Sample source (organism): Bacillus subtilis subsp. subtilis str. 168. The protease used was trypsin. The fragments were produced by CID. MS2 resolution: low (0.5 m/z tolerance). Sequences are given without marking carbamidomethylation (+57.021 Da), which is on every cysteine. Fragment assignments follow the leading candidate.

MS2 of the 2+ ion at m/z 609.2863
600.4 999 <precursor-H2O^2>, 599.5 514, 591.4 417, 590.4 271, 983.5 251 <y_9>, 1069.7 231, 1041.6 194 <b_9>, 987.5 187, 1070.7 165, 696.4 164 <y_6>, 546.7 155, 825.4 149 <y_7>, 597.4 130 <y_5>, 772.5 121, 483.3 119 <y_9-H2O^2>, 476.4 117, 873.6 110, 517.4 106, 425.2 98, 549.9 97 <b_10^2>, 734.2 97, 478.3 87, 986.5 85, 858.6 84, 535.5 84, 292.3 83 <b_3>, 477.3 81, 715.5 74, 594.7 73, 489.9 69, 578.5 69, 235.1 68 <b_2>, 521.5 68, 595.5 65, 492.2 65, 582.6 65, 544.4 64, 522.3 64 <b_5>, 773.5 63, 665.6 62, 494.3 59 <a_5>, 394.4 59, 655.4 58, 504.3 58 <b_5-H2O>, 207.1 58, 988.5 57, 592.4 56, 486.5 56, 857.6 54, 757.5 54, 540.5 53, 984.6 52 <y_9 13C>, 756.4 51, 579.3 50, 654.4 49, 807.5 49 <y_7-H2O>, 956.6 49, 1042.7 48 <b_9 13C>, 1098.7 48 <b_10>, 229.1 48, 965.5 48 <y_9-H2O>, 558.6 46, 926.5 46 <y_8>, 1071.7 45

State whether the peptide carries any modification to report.
None.

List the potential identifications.
#1 YAGTEVKYEGT: firm

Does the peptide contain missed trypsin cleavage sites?
1, located after K7.

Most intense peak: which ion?
The ion at m/z 600.4 is precursor-H2O^2, corresponding to the whole peptide after loss of water.